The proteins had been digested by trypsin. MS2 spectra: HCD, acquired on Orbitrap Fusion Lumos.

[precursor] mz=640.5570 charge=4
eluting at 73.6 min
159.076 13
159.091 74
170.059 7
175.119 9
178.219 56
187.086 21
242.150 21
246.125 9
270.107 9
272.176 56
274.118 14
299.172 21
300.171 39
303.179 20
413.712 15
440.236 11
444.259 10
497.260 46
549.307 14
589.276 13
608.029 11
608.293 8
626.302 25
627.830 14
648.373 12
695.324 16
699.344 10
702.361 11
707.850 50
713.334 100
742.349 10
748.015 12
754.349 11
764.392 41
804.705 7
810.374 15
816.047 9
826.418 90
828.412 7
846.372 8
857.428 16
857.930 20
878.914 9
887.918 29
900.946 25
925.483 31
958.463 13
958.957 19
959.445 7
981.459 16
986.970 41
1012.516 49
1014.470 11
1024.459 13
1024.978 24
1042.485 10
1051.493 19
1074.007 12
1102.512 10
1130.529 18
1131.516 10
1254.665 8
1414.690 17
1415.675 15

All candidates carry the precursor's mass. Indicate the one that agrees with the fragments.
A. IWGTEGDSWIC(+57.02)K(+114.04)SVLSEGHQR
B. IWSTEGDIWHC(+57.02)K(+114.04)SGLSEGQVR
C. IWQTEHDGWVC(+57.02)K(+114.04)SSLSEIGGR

(A)
Matched b and y fragment ions: 24 for A, 4 for B and 4 for C.

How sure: almost certain, 99%
Peak assignments: 159.076: int(GT); 159.091: Imm-W; 175.119: y1; 246.125: int(SW-CO); 272.176: a2; 274.118: int(SW); 300.171: b2; 303.179: y2; 413.712: y7^2; 440.236: y3; 497.260: y4; 589.276: int(C(+57.02)K(+114.04)SV); 608.293: y5-H2O; 626.302: y5; 627.830: y10^2; 695.324: y6-H2O; 707.850: y11^2; 713.334: y6; 764.392: y12^2; 816.047: y20^3; 826.418: y7; 846.372: b8; 857.428: y13^2; 857.930: y13^2 M+1; 900.946: y14^2; 925.483: y8; 958.463: y15^2; 958.957: b16-NH3^2; 986.970: y16^2; 1012.516: y9; 1042.485: y17-H2O^2; 1051.493: y17^2; 1130.529: y19^2; 1254.665: y10; 1414.690: y11